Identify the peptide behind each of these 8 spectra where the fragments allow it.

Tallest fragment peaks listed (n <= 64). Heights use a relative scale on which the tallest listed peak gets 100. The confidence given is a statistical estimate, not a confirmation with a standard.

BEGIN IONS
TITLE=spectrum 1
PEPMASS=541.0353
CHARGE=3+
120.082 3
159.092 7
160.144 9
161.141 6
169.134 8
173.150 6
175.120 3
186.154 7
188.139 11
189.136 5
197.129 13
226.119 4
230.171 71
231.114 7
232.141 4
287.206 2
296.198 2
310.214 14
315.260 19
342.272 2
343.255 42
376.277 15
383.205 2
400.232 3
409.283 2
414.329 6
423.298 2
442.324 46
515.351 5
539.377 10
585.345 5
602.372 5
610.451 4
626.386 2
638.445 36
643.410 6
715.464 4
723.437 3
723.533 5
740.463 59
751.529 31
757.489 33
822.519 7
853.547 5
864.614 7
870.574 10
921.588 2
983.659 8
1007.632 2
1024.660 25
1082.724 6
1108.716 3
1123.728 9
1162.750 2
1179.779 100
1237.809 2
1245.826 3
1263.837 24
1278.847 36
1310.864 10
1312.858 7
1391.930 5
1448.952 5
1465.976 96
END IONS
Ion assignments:
y8: 1179.78
tag ion: 230.17
y4-NH3: 740.46
b2: 442.32
b1: 343.26
y9: 1278.85
b4: 638.45
y4: 757.49
b5: 751.53
a1: 315.26
y1: 376.28
int(PVL): 310.21
int(VP): 197.13
b3: 539.38
y5: 870.57
y6: 983.66
int(VP-CO): 169.13
b6: 864.61
y7: 1082.72
y3-NH3: 643.41
a2: 414.33
y2-NH3: 515.35
y5-NH3: 853.55
a5: 723.53
a4: 610.45
int(PQ): 226.12
b9: 1245.83
y8-NH3: 1162.75
int(VPVL): 409.28
int(PVLI): 423.30
int(VPV): 296.20
Possible peptides:
* [TMT6plex]-IVPVLIPQRK[TMT6plex]: secure
Modifications: a TMT 6/10/11-plex tag on the N-terminus and a TMT 6/10/11-plex tag on K10 | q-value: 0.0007 | Neutral mass: 1620.084 Da

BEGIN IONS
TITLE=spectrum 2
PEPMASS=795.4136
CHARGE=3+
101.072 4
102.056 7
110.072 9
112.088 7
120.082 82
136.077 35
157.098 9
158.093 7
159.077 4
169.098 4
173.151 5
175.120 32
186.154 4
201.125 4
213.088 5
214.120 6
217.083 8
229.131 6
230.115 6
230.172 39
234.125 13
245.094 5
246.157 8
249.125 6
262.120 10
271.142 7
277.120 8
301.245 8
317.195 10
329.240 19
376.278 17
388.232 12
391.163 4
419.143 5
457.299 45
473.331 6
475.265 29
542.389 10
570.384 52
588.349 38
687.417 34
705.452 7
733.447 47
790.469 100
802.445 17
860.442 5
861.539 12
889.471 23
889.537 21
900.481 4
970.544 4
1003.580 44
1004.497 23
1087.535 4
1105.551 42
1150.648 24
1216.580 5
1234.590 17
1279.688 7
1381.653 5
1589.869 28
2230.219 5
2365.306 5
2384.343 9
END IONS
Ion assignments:
b5: 790.47
Imm-F: 120.08
b3: 570.38
b4: 733.45
b2: 457.30
b7: 1003.58
y11: 1105.55
tag ion: 230.17
y6: 588.35
Imm-Y: 136.08
y7: 687.42
y1: 175.12
y5: 475.27
b8: 1150.65
y10: 1004.50
y9: 889.47
b6: 889.54
b1: 329.24
y8: 802.45
y12: 1234.59
int(NF-CO): 234.13
y4: 388.23
a6: 861.54
y3: 317.20
a3: 542.39
int(NF): 262.12
int(GV): 157.10
int(FE): 277.12
y2: 246.16
int(TD): 217.08
a1: 301.25
y1-NH3: 158.09
Imm-E: 102.06
int(GVN): 271.14
Imm-R-NH3: 112.09
b9: 1279.69
a4: 705.45
int(SAA): 230.12
int(VN): 214.12
y2-NH3: 229.13
int(FE-CO): 249.13
int(TDSD): 419.14
y12-H2O: 1216.58
y13: 1381.65
Imm-Q: 101.07
y11-H2O: 1087.54
int(NFE): 391.16
int(LS): 201.13
int(SA): 159.08
Possible peptides:
* [TMT6plex]-VQLYGVNFETDSDVLSAAAR: secure
Modifications: a TMT 6/10/11-plex tag on the N-terminus | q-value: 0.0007 | Neutral mass: 2383.219 Da

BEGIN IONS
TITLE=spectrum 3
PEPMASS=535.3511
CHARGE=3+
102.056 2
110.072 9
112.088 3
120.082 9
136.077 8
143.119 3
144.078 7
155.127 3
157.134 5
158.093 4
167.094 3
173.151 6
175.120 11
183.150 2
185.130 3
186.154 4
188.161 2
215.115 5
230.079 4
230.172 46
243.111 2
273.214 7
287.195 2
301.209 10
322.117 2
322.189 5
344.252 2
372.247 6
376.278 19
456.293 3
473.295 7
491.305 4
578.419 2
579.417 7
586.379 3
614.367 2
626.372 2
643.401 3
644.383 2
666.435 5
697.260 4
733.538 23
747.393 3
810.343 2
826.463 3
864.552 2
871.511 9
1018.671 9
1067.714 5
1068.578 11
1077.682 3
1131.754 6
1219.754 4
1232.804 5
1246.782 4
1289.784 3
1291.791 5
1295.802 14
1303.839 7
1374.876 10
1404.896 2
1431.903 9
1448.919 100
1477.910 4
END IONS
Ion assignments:
tag ion: 230.17
y2: 733.54
y1: 376.28
b1: 301.21
b7: 871.51
y5: 1018.67
a1: 273.21
b3: 473.30
y8: 1303.84
b2: 372.25
y6: 1131.75
y7: 1232.80
b4: 586.38
b5: 643.40
a2: 344.25
Possible peptides:
* [TMT6plex]-AATLGLDK[TMT6plex]K[TMT6plex]: secure
Modifications: a TMT 6/10/11-plex tag on the N-terminus, a TMT 6/10/11-plex tag on K8 and a TMT 6/10/11-plex tag on K9 | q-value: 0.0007 | Neutral mass: 1603.031 Da

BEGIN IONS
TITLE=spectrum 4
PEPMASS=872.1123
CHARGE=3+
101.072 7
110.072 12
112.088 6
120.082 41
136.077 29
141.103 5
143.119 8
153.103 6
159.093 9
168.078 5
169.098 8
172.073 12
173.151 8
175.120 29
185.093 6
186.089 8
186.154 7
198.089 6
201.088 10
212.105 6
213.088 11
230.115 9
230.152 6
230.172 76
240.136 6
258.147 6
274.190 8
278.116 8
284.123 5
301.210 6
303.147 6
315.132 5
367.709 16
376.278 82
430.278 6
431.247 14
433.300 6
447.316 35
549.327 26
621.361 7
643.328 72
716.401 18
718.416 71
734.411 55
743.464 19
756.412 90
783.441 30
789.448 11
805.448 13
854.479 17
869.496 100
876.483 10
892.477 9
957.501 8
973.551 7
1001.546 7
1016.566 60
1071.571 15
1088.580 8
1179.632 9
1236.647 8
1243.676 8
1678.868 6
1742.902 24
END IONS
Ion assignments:
tag ion: 230.17
Imm-F: 120.08
b5: 783.44
y1: 175.12
Imm-Y: 136.08
b3: 549.33
b6: 854.48
Imm-H: 110.07
b8: 1088.58
y9: 957.50
y2: 274.19
b7: 1001.55
a7: 973.55
Imm-R-NH3: 112.09
Possible peptides:
* [TMT6plex]-YGVPHAFSPAAAQ[Deamidated]EASALPDEVR at M+1: outside chance
* [TMT6plex]-YGVPHAFSPAAAQEASALPDEVR at M+2: outside chance
Either deamidation, or the instrument picked a heavier isotope.
Neutral mass: 2613.315 Da (M+1 peak)

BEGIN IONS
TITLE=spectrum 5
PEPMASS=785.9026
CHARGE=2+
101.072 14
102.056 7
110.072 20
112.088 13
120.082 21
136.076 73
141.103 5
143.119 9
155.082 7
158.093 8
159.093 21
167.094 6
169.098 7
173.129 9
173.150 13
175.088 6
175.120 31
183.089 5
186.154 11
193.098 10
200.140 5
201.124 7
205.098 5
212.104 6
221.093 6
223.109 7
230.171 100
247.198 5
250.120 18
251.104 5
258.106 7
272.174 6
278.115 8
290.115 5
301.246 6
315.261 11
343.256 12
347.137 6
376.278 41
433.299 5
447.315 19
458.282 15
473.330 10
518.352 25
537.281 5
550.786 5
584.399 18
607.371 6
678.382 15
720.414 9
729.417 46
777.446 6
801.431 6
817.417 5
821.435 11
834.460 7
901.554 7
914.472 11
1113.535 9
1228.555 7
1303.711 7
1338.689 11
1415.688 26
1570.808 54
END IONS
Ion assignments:
tag ion: 230.17
p: 1570.81
y1: 175.12
Imm-F: 120.08
b2: 458.28
Imm-Q: 101.07
Imm-R-NH3: 112.09
b1: 343.26
a1: 315.26
y9: 1113.54
y1-NH3: 158.09
b5: 834.46
Imm-E: 102.06
y10: 1228.56
y4: 537.28
Possible peptides:
* [TMT6plex]-LDFTQAEQSFR: favoured
Neutral mass: 1569.791 Da

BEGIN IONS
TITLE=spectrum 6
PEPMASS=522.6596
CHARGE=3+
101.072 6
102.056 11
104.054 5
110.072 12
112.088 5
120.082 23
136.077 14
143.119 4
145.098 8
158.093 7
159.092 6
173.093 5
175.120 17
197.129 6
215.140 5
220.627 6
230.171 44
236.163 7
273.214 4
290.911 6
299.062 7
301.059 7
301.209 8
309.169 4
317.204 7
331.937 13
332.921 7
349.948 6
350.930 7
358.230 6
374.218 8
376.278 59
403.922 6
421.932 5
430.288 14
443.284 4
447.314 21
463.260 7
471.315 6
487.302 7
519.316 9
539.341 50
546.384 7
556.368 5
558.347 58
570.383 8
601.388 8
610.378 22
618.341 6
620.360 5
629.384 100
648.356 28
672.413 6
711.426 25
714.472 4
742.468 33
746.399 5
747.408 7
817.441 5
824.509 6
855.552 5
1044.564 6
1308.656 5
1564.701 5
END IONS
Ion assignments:
b4: 629.38
y1: 376.28
b3: 558.35
y2: 539.34
tag ion: 230.17
b5: 742.47
y4: 711.43
y3: 610.38
Imm-Y: 136.08
b2: 430.29
a4: 601.39
int(TA-CO): 145.10
b1: 317.20
y5: 824.51
Imm-Q: 101.07
int(LT-H2O): 197.13
int(TA): 173.09
b6: 855.55
int(LT): 215.14
a5: 714.47
Possible peptides:
* [TMT6plex]-SIQAILTAYK[TMT6plex]: secure
Modifications: a TMT 6/10/11-plex tag on the N-terminus and a TMT 6/10/11-plex tag on K10 | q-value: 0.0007 | Neutral mass: 1564.957 Da

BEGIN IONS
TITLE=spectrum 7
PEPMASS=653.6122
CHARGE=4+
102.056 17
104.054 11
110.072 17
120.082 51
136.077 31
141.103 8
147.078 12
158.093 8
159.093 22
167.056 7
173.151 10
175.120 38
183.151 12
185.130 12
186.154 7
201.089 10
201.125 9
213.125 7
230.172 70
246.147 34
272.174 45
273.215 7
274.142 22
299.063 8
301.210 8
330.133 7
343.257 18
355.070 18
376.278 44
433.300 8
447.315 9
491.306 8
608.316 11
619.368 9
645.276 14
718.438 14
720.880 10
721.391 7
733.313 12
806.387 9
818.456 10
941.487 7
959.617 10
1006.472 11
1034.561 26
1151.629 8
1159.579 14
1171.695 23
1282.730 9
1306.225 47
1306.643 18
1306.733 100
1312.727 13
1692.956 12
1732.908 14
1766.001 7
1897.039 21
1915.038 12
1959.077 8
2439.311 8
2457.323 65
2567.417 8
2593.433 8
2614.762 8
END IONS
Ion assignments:
p++ iso1: 1306.73
tag ion: 230.17
Imm-F: 120.08
p++: 1306.23
y1: 175.12
b7: 1171.70
b12: 1692.96
y5: 608.32
Imm-M: 104.05
b5: 959.62
y13++: 720.88
y7: 818.46
y1-NH3: 158.09
Possible peptides:
* [TMT6plex]-GLMAK[TMT6plex]PDGSIIETPITANFR plus a sodium ion in place of a proton (+21.982 Da), site not determined: uncertain
Neutral mass: 2610.420 Da

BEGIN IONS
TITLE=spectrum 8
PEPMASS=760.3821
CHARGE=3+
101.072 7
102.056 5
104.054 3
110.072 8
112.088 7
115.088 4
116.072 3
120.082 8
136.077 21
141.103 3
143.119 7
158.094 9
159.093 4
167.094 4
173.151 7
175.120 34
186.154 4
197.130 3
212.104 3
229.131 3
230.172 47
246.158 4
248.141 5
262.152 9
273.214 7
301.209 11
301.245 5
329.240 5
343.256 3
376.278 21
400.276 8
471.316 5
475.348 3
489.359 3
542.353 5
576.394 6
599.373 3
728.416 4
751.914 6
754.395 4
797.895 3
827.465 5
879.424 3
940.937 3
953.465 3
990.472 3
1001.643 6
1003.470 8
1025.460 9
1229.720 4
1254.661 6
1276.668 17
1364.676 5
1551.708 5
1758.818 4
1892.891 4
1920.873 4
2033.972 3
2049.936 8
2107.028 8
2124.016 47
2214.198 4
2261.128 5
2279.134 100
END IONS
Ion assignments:
p: 2279.13
tag ion: 230.17
y1: 175.12
Imm-Y: 136.08
b1: 301.21
b8: 1025.46
y1-NH3: 158.09
b2: 400.28
a1: 273.21
Imm-R-NH3: 112.09
y13: 1551.71
b4: 542.35
b3: 471.32
Imm-E: 102.06
b16: 1920.87
y2: 246.16
b6: 728.42
y2-NH3: 229.13
b5: 599.37
b17: 2033.97
Possible peptides:
* [TMT6plex]-AVAAGEC[Carbamidomethyl]DVAIANTYYIAR with a sodium ion in place of a proton (+21.982 Da); the site is not settled: probable
Neutral mass: 2278.124 Da

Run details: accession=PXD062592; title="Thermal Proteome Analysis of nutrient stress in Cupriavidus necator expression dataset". Source species: Cupriavidus necator H16. Proteins were digested with trypsin. Source instrument: Q Exactive. Fragment peaks have been charge-reduced to 1+ wherever their charge could be determined.